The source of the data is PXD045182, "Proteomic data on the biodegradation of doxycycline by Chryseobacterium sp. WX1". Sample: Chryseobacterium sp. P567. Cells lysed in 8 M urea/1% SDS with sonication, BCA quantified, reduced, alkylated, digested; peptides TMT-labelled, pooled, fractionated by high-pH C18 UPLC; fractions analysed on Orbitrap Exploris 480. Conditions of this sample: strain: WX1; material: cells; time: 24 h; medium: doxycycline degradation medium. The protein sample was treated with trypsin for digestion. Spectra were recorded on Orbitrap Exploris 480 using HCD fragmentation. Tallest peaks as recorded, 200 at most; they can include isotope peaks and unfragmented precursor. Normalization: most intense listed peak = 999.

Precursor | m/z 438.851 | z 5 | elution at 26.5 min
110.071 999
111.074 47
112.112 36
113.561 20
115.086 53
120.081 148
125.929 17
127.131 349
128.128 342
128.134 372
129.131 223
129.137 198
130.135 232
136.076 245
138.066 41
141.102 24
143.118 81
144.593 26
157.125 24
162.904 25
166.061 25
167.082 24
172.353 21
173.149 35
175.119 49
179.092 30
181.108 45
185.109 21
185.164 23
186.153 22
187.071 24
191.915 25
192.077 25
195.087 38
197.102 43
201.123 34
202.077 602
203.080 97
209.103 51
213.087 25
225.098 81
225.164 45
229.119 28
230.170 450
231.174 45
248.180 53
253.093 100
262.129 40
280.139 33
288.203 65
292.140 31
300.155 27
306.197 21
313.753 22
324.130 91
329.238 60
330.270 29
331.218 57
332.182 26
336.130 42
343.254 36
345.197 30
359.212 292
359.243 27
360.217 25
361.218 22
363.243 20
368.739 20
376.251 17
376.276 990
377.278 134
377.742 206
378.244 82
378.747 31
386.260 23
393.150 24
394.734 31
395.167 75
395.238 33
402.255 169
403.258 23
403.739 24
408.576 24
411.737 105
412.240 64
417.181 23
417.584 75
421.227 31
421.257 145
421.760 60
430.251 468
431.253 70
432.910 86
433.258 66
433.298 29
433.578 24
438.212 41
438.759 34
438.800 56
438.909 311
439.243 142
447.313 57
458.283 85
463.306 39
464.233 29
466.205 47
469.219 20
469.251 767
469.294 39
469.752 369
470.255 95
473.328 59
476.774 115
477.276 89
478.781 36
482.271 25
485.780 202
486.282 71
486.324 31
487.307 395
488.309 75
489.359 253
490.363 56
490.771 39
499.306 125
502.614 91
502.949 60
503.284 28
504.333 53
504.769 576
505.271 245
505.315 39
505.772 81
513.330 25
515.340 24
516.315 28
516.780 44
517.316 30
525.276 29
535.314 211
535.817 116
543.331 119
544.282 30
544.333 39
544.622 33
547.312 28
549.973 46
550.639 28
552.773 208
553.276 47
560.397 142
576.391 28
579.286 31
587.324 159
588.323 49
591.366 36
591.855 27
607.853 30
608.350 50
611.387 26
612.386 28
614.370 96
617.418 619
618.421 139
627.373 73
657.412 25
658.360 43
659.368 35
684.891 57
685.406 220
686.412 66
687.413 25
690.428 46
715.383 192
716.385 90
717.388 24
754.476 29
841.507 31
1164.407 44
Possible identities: {"[+229.1629]-EALAAHDAIVESHGALK[+229.1629]": "confident, 99%"}
Modified residues: a TMT 6/10/11-plex tag on the N-terminus and a TMT 6/10/11-plex tag on K17 | Molecular formula: C91[13C]8H162N24[15N]2O29 | Monoisotopic mass: 2189.2210 Da | Share of listed intensity explained: 67% | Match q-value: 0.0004 | Neutral mass: 2189.219 Da
Peak annotations: 110.071 (immonium H), 111.074 (immonium H M+1), 127.131 (tag reporter), 128.128 (tag reporter), 128.134 (tag reporter), 129.131 (tag reporter), 129.137 (tag reporter), 130.135 (tag reporter), 181.108 (int AH-CO), 187.071 (int DA), 195.087 (int HG), 197.102 (int SH-CO), 201.123 (int VE-CO), 209.103 (int AH), 225.098 (int SH), 229.119 (int VE), 230.170 (tag ion), 231.174 (tag ion M+1), 253.093 (int HD), 280.139 (int AAH), 300.155 (int DAI), 324.130 (int AHD), 331.218 (a1), 359.212 (b1), 360.217 (b1 M+1), 376.276 (y1), 377.278 (y1 M+1), 377.742 (y5++), 378.244 (y5++ M+1), 378.747 (y5++ M+2), 395.167 (int AAHD), 402.255 (a2), 403.258 (a2 M+1), 411.737 (b6++), 412.240 (b6++ M+1), 421.257 (y6++), 421.760 (y6++ M+1), 430.251 (b2), 431.253 (b2 M+1), 469.251 (b7++), 469.752 (b7++ M+1), 470.255 (b7++ M+2), 476.774 (y7-H2O++), 477.276 (y7-H2O++ M+1), 485.780 (y7++), 486.282 (y7++ M+1), 489.359 (y2), 490.363 (y2 M+1), 502.614 (y12+++), 502.949 (y12+++ M+1), 503.284 (y12+++ M+2), 504.769 (b8++), 505.271 (b8++ M+1), 505.772 (b8++ M+2), 515.340 (a3), 525.276 (b13+++), 535.314 (y8++), 535.817 (y8++ M+1), 543.331 (b3), 544.282 (b14+++), 544.333 (b3 M+1), 549.973 (y14+++), 560.397 (y3), 591.855 (y9++), 614.370 (b4), 617.418 (y4), 618.421 (y4 M+1), 627.373 (y10++), 657.412 (a5), 684.891 (y11++), 685.406 (b5), 686.412 (b5 M+1), 687.413 (b5 M+2), 754.476 (y5), 841.507 (y6)